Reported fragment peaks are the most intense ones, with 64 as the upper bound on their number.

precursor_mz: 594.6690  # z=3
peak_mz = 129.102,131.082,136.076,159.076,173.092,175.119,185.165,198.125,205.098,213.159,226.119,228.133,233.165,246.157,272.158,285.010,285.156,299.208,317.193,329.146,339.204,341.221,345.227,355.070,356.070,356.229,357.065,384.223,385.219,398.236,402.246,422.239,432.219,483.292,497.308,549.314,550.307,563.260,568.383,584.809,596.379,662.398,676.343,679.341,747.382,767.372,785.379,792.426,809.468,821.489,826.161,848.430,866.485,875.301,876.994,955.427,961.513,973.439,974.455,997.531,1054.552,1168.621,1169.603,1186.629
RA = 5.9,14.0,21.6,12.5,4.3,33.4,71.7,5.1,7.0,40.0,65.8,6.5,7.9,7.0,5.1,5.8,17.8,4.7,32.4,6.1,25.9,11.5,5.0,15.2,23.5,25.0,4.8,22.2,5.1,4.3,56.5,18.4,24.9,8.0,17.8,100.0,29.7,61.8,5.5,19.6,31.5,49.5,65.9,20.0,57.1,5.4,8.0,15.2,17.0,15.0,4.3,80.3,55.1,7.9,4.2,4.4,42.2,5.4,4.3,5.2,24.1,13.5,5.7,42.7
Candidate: IVAGVGVPQLTAIMDAAR
Posterior probability: 99%
Elemental formula: C78H136N22O23S; Theoretical neutral mass: 1780.9869 Da; Matched intensity: 56%
What each peak is:
- y8+, 848.430
- a2+, 185.165
- y6+, 676.343
- internal-PQ, 226.119
- y5+, 563.260
- y7+, 747.382
- y11+, 1186.629
- y9+, 961.513
- b2+, 213.159
- y1+, 175.119
- y3+, 317.193
- b7+, 596.379
- internal-PQL, 339.204
- y4+, 432.219
- y11-H2O++, 584.809
- internal-AGVG, 285.156
- b6+, 497.308
- b9+, 821.489
- y11-H2O+, 1168.621
- b4+, 341.221
- y2+, 246.157
- internal-VAG, 228.133
- y11-NH3+, 1169.603
- a7+, 568.383
- internal-PQ-CO, 198.125
- internal-TA, 173.092
Looks chimeric with: SALGGVDQGMGFLFGVAR, 3+, precursor 594.64. Ions: b2+ 159.076, b3+ 272.158, y3+ 345.227, y4+ 402.246, y5+ 549.314, y6+ 662.398, b9+ 785.379, y7+ 809.468, y8+ 866.485, b11+ 973.439, y9+ 997.531, y10+ 1054.552

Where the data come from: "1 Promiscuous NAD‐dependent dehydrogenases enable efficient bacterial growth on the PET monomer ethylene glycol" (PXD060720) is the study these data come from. The analysed material came from Paracoccus denitrificans SD1. Cell pellets lysed in detergent with heat and sonication, reduced (TCEP), alkylated (iodoacetamide), SP3 cleanup and tryptic digest, C18 desalting; nanoLC C18 reversed-phase, Orbitrap, data-independent acquisition. Sample conditions: material: cells. Digestion: trypsin. MS instrument: Orbitrap Exploris 480 | fragmentation: HCD.